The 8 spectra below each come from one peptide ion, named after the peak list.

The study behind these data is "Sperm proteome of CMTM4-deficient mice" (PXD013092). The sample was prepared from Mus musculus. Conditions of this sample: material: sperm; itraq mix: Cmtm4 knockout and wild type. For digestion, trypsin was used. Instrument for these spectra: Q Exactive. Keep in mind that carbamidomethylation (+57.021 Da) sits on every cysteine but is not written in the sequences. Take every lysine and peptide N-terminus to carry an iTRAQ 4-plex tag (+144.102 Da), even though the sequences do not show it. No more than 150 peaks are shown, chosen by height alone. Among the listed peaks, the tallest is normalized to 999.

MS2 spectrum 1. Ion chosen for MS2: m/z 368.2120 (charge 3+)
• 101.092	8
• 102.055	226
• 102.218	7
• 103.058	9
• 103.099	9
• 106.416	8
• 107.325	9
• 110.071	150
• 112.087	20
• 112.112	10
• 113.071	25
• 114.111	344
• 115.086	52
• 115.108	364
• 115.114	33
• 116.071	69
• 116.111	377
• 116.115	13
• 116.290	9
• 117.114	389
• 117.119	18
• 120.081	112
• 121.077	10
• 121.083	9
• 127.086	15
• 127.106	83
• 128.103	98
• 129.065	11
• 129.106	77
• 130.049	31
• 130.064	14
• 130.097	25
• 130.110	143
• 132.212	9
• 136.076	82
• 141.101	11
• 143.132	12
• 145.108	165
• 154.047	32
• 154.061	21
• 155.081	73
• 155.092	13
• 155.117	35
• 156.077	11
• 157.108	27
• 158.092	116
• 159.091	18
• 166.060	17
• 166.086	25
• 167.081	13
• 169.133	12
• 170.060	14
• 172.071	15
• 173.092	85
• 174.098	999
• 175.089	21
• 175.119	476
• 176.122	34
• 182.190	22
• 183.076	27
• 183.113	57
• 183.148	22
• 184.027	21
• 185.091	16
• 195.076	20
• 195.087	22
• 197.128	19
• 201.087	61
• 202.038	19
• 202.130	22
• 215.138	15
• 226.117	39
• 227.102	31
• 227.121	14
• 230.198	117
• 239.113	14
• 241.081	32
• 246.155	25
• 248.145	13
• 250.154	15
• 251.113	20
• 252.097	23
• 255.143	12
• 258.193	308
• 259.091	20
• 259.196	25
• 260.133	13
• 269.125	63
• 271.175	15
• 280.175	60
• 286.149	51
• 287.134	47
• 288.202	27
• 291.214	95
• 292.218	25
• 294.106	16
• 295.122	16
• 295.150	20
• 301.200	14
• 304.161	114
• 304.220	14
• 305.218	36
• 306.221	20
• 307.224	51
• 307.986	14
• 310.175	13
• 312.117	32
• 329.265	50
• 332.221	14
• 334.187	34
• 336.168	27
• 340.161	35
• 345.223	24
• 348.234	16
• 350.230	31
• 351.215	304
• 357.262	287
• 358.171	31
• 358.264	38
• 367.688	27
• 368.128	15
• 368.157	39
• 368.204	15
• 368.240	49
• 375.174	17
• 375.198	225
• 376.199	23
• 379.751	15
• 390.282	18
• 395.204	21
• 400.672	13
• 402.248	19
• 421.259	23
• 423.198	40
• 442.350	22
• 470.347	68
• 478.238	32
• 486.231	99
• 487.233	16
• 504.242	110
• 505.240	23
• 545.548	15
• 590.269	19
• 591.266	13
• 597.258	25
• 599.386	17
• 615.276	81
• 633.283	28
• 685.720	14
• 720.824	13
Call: LVIEEAER (0.99)
Annotated peaks: 175.119 y1, 304.161 y2, 375.198 y3, 504.242 y4, 633.283 y5, 258.193 b1, 357.262 b2, 470.347 b3, 599.386 b4, 157.108 y1-18, 158.092 y1-17, 286.149 y2-18, 287.134 y2-17, 358.171 y3-17, 486.231 y4-18, 615.276 y5-18, 230.198 a1, 329.265 a2, 442.350 a3, 102.055 immonium E, 112.087 immonium R-17, 145.108 cleaved tag, 114.111 tag reporter, 115.108 tag reporter, 115.114 tag reporter, 116.111 tag reporter, 116.115 tag reporter, 117.114 tag reporter, 117.119 tag reporter, 103.058 immonium E+i, 176.122 y1+i, 259.196 b1+i, 358.264 b2+i, 376.199 y3+i, 487.233 y4-18+i

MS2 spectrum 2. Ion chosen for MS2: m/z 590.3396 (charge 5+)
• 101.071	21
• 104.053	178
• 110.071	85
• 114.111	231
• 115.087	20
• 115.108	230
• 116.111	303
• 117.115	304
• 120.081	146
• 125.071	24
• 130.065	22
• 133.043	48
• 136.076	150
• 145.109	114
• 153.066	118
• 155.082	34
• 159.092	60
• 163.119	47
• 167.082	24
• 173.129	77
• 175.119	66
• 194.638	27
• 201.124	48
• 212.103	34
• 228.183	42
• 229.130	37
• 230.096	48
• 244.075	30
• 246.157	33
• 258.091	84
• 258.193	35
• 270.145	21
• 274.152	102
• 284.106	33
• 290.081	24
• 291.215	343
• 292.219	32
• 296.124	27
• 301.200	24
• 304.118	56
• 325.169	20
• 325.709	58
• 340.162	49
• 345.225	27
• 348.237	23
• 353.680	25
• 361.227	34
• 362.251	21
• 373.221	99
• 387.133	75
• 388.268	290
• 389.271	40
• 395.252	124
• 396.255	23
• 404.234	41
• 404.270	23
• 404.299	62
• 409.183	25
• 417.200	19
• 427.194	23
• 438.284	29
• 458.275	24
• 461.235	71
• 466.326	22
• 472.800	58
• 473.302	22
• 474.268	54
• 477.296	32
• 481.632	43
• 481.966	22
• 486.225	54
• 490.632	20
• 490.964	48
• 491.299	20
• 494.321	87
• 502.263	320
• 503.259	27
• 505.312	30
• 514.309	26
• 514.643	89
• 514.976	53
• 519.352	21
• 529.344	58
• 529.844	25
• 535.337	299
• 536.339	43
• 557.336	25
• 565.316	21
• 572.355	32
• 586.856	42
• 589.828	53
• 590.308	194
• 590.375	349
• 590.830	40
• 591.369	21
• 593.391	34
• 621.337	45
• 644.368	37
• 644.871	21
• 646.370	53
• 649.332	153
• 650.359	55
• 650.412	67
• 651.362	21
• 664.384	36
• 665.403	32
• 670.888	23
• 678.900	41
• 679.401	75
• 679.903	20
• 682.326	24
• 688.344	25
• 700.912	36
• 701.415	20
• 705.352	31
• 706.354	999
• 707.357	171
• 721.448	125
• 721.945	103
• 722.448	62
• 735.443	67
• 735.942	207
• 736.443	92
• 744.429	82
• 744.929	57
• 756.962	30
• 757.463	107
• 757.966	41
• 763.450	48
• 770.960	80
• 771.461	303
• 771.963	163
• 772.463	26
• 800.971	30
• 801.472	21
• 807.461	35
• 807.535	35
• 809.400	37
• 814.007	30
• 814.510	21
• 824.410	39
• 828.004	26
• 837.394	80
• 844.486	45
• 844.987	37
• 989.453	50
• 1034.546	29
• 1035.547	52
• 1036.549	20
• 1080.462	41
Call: LHVVGAPGGQSLSLSLDDLHKFPK (0.99)
Annotated peaks: 291.215 y1, 388.268 y2, 194.638 y2^2, 535.337 y3, 807.535 y4, 404.270 y4^2, 472.800 y5^2, 529.344 y6^2, 586.856 y7^2, 644.368 y8^2, 700.912 y9^2, 744.429 y10^2, 800.971 y11^2, 844.486 y12^2, 258.193 b1, 395.252 b2, 494.321 b3, 593.391 b4, 650.412 b5, 325.709 b5^2, 721.448 b6, 361.227 b6^2, 565.316 b11-18^2, 466.326 a3, 212.103 int(PGG), 340.162 int(PGGQ), 427.194 int(PGGQS), 557.336 int(HKF), 101.071 immonium Q, 110.071 immonium H, 120.081 immonium F, 145.109 cleaved tag, 114.111 tag reporter, 115.108 tag reporter, 116.111 tag reporter, 117.115 tag reporter, 292.219 y1+i, 389.271 y2+i, 396.255 b2+i, 473.302 y5^2+i, 529.844 y6^2+i, 536.339 y3+i, 644.871 y8^2+i, 701.415 y9^2+i, 722.448 b6+i, 744.929 y10^2+i, 801.472 y11^2+i, 844.987 y12^2+i

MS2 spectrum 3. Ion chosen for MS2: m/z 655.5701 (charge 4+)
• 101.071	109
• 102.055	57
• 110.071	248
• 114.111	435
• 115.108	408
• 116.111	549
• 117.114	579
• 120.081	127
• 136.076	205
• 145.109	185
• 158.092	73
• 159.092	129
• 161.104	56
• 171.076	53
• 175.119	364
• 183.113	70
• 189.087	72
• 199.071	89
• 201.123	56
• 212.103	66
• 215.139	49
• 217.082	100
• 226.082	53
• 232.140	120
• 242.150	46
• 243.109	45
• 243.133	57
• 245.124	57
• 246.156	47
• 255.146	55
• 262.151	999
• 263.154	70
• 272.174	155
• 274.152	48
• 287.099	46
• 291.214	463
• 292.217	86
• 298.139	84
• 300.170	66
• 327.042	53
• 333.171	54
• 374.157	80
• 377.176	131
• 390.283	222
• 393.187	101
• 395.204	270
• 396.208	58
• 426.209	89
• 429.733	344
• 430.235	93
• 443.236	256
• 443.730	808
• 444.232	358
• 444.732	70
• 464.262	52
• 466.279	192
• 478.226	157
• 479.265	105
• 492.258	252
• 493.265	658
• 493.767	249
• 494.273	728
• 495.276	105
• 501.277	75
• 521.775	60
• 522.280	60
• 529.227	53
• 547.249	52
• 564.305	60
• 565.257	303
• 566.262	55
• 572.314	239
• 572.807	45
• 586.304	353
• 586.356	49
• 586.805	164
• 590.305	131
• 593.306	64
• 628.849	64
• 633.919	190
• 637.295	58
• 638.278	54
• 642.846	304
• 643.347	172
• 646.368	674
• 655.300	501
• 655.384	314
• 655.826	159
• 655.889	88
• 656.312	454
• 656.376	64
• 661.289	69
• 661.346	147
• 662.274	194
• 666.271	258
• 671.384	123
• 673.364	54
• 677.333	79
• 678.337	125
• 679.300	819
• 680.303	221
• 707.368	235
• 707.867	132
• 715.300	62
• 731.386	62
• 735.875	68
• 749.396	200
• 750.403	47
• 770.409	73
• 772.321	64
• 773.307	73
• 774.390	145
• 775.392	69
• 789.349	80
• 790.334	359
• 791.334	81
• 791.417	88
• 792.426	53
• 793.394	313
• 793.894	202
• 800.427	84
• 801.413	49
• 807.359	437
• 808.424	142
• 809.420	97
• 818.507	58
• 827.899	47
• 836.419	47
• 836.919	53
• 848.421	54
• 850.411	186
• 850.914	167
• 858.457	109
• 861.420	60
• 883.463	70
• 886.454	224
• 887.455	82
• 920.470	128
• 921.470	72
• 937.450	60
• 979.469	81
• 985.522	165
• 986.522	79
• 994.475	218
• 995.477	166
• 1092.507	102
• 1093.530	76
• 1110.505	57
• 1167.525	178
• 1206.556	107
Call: SYVPTGHVWLEGDNLQNSTDSR (0.99)
Annotated peaks: 175.119 y1, 262.151 y2, 377.176 y3, 478.226 y4, 565.257 y5, 679.300 y6, 807.359 y7, 232.140 b1, 395.204 b2, 494.273 b3, 749.396 b6, 886.454 b7, 443.730 b7^2, 985.522 b8, 493.265 b8^2, 586.304 b9^2, 642.846 b10^2, 707.368 b11^2, 735.875 b12^2, 793.394 b13^2, 850.411 b14^2, 158.092 y1-17, 245.124 y2-17, 547.249 y5-18, 661.289 y6-18, 662.274 y6-17, 789.349 y7-18, 790.334 y7-17, 731.386 b6-18, 466.279 a3, 858.457 a7, 171.076 int(ST-18), 189.087 int(ST), 199.071 int(TD-18), 215.139 int(LE-28), 217.082 int(TD), 242.150 int(LQ), 243.109 int(QN), 243.133 int(LE), 272.174 int(WL-28), 287.099 int(GDN), 300.170 int(WL), 393.187 int(PTGH), 492.258 int(PTGHV), 678.337 int(PTGHVW), 101.071 immonium Q, 102.055 immonium E, 110.071 immonium H, 136.076 immonium Y, 159.092 immonium W, 145.109 cleaved tag, 114.111 tag reporter, 115.108 tag reporter, 116.111 tag reporter, 117.114 tag reporter, 263.154 y2+i, 396.208 b2+i, 444.232 b7^2+i, 444.732 b7^2+2i, 493.767 b8^2+i, 495.276 b3+i, 566.262 y5+i, 586.805 b9^2+i, 643.347 b10^2+i, 680.303 y6+i, 707.867 b11^2+i, 750.403 b6+i, 791.334 y7-17+i, 793.894 b13^2+i, 850.914 b14^2+i, 887.455 b7+i, 986.522 b8+i

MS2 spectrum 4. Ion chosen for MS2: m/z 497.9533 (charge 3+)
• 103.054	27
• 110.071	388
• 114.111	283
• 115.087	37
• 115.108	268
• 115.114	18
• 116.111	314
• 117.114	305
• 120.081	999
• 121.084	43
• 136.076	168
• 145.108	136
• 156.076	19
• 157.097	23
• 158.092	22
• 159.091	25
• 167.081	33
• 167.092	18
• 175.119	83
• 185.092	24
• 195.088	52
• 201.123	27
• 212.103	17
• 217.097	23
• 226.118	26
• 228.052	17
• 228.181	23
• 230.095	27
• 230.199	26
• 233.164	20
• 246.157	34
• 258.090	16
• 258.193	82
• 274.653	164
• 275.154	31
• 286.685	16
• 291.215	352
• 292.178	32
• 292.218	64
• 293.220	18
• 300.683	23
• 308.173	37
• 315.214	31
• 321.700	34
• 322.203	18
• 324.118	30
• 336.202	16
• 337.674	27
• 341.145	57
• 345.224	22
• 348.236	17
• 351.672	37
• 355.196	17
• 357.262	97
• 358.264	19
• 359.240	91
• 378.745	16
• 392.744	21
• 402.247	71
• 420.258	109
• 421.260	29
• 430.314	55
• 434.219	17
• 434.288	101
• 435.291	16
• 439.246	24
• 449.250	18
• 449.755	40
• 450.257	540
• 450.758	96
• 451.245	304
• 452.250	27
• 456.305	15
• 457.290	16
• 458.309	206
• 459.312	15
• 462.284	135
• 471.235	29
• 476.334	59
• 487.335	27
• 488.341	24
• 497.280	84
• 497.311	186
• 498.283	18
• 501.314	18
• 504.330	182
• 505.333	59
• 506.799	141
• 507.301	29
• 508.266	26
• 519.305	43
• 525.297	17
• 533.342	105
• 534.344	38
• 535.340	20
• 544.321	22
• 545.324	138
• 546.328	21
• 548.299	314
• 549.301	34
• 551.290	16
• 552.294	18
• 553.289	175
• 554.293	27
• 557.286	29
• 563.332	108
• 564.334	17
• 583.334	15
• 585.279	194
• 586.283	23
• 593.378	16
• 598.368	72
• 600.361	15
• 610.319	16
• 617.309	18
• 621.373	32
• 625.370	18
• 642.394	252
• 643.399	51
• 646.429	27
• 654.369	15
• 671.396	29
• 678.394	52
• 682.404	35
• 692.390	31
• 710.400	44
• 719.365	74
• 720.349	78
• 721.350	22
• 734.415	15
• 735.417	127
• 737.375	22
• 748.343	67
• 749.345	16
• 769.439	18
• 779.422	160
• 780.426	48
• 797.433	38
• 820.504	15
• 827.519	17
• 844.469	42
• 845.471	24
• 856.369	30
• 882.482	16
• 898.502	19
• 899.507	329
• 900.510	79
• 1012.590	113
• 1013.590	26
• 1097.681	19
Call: FFNPSIPSLGLR (0.99)
Annotated peaks: 175.119 y1, 345.224 y3, 458.309 y4, 642.394 y6, 321.700 y6^2, 292.178 b1, 439.246 b2, 553.289 b3, 737.375 b5, 158.092 y1-17, 625.370 y6-17, 719.365 b5-18, 720.349 b5-17, 525.297 a3, 355.196 int(PSLG), 120.081 immonium F, 145.108 cleaved tag, 114.111 tag reporter, 115.108 tag reporter, 115.114 tag reporter, 116.111 tag reporter, 117.114 tag reporter, 121.084 immonium F+i, 322.203 y6^2+i, 459.312 y4+i, 554.293 b3+i, 643.399 y6+i, 721.350 b5-17+i

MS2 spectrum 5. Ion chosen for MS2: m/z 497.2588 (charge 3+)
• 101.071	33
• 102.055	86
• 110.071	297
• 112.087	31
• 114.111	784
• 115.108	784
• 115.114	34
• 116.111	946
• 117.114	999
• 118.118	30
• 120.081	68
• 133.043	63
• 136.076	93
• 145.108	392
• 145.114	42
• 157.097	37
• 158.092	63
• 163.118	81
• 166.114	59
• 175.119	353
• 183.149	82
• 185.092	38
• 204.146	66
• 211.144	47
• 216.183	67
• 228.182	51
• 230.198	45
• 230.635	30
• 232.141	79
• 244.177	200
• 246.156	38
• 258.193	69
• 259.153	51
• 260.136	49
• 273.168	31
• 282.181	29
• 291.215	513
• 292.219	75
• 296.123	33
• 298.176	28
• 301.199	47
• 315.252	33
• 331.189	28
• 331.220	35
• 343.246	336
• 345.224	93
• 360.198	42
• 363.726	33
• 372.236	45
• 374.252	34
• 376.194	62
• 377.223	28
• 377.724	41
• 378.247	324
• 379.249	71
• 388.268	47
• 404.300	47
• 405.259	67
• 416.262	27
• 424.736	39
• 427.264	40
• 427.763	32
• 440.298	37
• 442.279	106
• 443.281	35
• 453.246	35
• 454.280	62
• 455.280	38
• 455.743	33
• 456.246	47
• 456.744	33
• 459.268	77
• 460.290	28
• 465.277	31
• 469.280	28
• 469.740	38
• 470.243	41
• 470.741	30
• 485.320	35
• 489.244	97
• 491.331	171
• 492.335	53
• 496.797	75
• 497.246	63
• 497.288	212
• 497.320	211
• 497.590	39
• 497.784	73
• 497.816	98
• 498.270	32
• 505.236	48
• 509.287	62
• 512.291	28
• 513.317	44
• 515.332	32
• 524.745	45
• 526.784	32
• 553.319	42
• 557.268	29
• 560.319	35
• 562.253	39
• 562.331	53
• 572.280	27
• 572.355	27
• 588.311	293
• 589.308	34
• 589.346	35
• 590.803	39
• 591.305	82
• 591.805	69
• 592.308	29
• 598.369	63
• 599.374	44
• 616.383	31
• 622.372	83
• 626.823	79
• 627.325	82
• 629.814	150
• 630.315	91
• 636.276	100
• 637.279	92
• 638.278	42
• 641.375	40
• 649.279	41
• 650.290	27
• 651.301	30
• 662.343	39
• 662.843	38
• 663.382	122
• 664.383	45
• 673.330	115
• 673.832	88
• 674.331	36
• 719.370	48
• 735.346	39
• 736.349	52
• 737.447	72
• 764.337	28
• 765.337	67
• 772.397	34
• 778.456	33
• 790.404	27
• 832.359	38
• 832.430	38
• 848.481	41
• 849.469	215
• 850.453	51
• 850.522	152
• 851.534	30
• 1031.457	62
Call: SPLAQMEEERR (0.90)
Annotated peaks: 175.119 y1, 331.220 y2, 166.114 y2^2, 230.635 y3^2, 524.745 y8^2, 629.814 y10^2, 232.141 b1, 442.279 b3, 513.317 b4, 641.375 b5, 158.092 y1-17, 572.280 y4-17, 832.359 y6-17, 1031.457 y8-17, 204.146 a1, 301.199 a2, 485.320 a4, 101.071 immonium Q, 102.055 immonium E, 112.087 immonium R-17, 145.108 cleaved tag, 114.111 tag reporter, 115.108 tag reporter, 115.114 tag reporter, 116.111 tag reporter, 117.114 tag reporter, 118.118 tag reporter+i, 443.281 b3+i, 630.315 y10^2+i

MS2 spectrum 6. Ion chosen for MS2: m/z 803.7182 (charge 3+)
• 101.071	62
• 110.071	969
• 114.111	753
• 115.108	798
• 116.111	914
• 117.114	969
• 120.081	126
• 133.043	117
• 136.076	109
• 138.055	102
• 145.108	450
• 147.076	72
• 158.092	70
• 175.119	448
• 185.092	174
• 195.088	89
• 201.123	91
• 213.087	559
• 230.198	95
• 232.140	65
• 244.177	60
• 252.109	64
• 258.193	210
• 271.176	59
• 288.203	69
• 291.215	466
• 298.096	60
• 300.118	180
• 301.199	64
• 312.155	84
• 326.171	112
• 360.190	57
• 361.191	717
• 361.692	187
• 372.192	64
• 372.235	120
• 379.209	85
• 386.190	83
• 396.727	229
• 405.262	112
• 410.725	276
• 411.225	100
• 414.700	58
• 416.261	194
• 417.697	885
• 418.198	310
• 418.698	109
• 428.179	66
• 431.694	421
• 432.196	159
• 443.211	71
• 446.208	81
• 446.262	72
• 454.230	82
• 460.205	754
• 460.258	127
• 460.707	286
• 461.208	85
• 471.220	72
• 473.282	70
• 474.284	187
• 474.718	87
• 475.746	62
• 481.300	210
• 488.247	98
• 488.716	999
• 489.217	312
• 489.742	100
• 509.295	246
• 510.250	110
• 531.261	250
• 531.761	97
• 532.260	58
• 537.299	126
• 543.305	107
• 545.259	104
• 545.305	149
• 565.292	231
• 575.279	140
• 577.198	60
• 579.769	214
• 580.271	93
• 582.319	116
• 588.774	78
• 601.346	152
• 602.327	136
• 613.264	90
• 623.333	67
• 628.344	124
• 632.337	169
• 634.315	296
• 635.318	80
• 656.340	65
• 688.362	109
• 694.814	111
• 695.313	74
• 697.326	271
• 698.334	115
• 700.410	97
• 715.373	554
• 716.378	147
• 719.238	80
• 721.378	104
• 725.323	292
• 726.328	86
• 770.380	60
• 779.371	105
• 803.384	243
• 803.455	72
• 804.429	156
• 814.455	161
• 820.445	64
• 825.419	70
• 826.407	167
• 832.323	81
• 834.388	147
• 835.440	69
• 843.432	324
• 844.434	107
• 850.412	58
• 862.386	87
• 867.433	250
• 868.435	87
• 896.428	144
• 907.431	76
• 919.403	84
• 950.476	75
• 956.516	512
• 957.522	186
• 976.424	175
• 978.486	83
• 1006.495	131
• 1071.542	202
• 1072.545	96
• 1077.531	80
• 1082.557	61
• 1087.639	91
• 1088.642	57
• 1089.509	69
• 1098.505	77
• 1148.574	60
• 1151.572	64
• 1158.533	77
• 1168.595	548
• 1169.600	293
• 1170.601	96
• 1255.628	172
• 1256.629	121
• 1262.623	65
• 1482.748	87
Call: IFCCHGGLSPDLQSM(+15.99)EQIR picked at isotope +1 (0.90)
Annotated peaks: 175.119 y1, 288.203 y2, 416.261 y3, 545.305 y4, 779.371 y6, 907.431 y7, 258.193 b1, 405.262 b2, 565.292 b3, 725.323 b4, 862.386 b5, 431.694 b5^2, 919.403 b6, 460.205 b6^2, 976.424 b7, 488.716 b7^2, 1089.509 b8, 545.259 b8^2, 588.774 b9^2, 694.814 b11^2, 158.092 y1-17, 271.176 y2-17, 628.344 y5-64, 715.373 y6-64, 843.432 y7-64, 956.516 y8-64, 1071.542 y9-64, 1168.595 y10-64, 1255.628 y11-64, 1482.748 y14-64, 1158.533 b9-18, 579.769 b9-18^2, 230.198 a1, 537.299 a3, 697.326 a4, 834.388 a5, 803.384 prec^3, 252.109 int(HGG), 300.118 int(SPD), 326.171 int(PDL), 454.230 int(PDLQ), 101.071 immonium Q, 110.071 immonium H, 120.081 immonium F, 133.043 immonium C(cam), 145.108 cleaved tag, 114.111 tag reporter, 115.108 tag reporter, 116.111 tag reporter, 117.114 tag reporter, 432.196 b5^2+i, 460.707 b6^2+i, 461.208 b6^2+2i, 489.217 b7^2+i, 580.271 b9-18^2+i, 695.313 b11^2+i, 698.334 a4+i, 716.378 y6-64+i, 726.328 b4+i, 844.434 y7-64+i, 957.522 y8-64+i, 1072.545 y9-64+i, 1169.600 y10-64+i, 1170.601 y10-64+2i, 1256.629 y11-64+i

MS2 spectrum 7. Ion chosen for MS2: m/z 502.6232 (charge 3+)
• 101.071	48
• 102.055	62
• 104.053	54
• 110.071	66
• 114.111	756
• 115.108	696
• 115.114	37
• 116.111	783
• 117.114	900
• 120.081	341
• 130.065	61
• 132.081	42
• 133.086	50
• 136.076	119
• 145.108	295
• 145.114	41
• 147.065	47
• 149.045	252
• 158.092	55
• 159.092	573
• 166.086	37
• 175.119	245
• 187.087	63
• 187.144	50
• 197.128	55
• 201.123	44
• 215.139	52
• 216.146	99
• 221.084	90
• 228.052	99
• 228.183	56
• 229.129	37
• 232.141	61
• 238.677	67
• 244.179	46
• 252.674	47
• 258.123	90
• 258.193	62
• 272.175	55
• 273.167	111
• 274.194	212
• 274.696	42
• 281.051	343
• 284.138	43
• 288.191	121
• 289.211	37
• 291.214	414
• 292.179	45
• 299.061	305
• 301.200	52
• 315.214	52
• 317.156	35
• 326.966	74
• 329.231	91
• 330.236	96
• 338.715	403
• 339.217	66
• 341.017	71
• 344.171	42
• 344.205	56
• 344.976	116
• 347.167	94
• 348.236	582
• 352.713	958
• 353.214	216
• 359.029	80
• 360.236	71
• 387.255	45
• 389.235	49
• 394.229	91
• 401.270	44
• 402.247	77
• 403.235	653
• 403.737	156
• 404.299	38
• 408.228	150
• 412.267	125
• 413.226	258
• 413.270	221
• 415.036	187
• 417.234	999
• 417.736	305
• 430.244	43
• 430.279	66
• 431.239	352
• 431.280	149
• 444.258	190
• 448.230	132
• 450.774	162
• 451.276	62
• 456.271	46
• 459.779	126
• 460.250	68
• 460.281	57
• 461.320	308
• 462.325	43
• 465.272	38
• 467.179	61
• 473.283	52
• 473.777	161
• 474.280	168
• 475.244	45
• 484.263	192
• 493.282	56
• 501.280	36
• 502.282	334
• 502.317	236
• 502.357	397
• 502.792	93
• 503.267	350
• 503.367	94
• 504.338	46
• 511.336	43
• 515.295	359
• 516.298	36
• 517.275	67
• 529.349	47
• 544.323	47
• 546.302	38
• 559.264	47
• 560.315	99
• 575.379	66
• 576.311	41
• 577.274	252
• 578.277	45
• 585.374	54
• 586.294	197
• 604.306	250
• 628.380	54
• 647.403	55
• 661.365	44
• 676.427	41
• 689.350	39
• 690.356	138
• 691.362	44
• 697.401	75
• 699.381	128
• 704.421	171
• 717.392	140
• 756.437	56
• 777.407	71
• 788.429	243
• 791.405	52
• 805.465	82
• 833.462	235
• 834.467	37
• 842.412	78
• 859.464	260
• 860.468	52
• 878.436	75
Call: SDIGSIAAWLGK (0.99)
Annotated peaks: 291.214 y1, 348.236 y2, 461.320 y3, 647.403 y4, 232.141 b1, 347.167 b2, 460.250 b3, 517.275 b4, 604.306 b5, 717.392 b6, 788.429 b7, 859.464 b8, 515.295 y9-17^2, 586.294 b5-18, 699.381 b6-18, 576.311 a5, 159.092 immonium W, 145.108 cleaved tag, 114.111 tag reporter, 115.108 tag reporter, 115.114 tag reporter, 116.111 tag reporter, 117.114 tag reporter, 462.325 y3+i, 860.468 b8+i

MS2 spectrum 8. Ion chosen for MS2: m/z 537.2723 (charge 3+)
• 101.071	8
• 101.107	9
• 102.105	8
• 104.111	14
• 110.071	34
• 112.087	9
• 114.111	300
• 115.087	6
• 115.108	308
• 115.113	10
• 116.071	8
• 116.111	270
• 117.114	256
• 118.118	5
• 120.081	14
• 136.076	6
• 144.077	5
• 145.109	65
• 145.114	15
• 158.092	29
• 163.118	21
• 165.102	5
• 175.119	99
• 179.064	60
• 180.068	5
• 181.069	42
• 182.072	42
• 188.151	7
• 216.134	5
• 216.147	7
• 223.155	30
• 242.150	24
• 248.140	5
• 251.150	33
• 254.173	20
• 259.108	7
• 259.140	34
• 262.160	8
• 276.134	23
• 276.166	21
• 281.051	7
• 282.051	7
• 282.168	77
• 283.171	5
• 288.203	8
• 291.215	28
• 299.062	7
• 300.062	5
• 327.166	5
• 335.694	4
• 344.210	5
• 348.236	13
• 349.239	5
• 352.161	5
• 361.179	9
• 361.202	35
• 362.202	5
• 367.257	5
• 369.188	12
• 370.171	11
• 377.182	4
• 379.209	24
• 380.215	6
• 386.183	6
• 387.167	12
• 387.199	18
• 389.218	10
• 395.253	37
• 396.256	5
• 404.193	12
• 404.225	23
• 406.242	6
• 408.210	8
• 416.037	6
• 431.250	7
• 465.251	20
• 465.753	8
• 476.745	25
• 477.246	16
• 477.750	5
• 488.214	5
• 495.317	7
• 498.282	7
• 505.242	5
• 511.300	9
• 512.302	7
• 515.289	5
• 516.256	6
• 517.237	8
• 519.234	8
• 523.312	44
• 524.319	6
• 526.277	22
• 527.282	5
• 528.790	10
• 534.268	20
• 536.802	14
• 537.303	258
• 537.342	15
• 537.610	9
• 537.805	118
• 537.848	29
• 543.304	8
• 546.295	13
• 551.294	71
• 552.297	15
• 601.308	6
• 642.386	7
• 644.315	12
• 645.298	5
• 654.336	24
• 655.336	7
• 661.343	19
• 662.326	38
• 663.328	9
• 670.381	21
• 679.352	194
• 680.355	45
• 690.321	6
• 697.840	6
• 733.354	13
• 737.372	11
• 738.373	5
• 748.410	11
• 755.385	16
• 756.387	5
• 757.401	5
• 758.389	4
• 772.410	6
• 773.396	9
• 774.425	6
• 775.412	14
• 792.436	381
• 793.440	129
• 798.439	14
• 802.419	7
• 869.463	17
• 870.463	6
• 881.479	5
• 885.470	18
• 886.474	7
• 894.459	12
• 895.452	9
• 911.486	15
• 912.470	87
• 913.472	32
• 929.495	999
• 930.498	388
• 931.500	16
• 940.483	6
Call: AMGDTEIKDGER (0.90)
Annotated peaks: 175.119 y1, 361.179 y3, 748.410 y5, 431.250 y6^2, 546.295 y8^2, 697.840 y11^2, 216.147 b1, 519.234 b4, 158.092 y1-17, 188.151 a1, 112.087 immonium R-17, 145.109 cleaved tag, 114.111 tag reporter, 115.108 tag reporter, 115.113 tag reporter, 116.111 tag reporter, 117.114 tag reporter, 118.118 tag reporter+i